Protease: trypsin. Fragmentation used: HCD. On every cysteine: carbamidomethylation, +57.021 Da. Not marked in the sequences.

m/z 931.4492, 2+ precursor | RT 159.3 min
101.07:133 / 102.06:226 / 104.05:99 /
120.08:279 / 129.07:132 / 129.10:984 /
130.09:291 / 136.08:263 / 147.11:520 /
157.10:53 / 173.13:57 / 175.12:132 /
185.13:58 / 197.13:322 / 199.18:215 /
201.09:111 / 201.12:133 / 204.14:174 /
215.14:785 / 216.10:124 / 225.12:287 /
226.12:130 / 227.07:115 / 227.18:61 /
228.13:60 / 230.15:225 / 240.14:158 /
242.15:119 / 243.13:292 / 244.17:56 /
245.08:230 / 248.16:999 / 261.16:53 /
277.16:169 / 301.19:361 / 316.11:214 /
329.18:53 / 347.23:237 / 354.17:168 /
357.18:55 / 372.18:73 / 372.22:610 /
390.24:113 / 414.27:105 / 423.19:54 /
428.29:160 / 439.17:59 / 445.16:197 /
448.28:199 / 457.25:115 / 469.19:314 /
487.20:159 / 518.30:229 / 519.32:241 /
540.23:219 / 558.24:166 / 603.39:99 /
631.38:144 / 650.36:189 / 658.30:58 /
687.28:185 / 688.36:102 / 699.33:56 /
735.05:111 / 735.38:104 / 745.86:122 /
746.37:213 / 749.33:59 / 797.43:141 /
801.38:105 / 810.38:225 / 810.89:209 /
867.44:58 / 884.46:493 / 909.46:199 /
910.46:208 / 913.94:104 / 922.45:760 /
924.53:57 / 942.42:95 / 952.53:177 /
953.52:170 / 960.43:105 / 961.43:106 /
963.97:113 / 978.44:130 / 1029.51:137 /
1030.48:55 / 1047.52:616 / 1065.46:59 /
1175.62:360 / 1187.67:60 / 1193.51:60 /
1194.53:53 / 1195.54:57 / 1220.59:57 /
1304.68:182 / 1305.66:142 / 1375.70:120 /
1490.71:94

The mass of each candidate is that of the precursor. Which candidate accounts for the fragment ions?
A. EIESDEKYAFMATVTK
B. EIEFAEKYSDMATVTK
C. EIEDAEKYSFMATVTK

Choice C (EIEDAEKYSFMATVTK).

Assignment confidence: firm
Annotation:
a1: 102.06
immonium M: 104.05
immonium F: 120.08
y1-H2O: 129.10
y1-NH3: 130.09
immonium Y: 136.08
y1: 147.11
int TV-CO: 173.13
int AE: 201.09
int TV: 201.12
a2: 215.14
b2-H2O: 225.12
int ED-H2O: 227.07
y2-H2O: 230.15
b2: 243.13
int ED: 245.08
y2: 248.16
int EDA: 316.11
int AEK: 329.18
y3: 347.23
b3-H2O: 354.17
b3: 372.18
int EDAE: 445.16
y4: 448.28
b4-H2O: 469.19
b4: 487.20
y5: 519.32
b5-H2O: 540.23
b5: 558.24
y6: 650.36
b6: 687.28
y12^2: 688.36
y13^2: 745.86
y13^2 13C: 746.37
b13-H2O^2: 749.33
y7: 797.43
y14-H2O^2: 801.38
y14^2: 810.38
y8-NH3: 867.44
y8: 884.46
prec-H2O^2: 922.45
b8-H2O: 960.43
b8-H2O 13C: 961.43
b8: 978.44
y9-H2O: 1029.51
y9: 1047.52
b9: 1065.46
y10: 1175.62
b10-H2O: 1194.53
b10-H2O 13C: 1195.54
y12: 1375.70
y13: 1490.71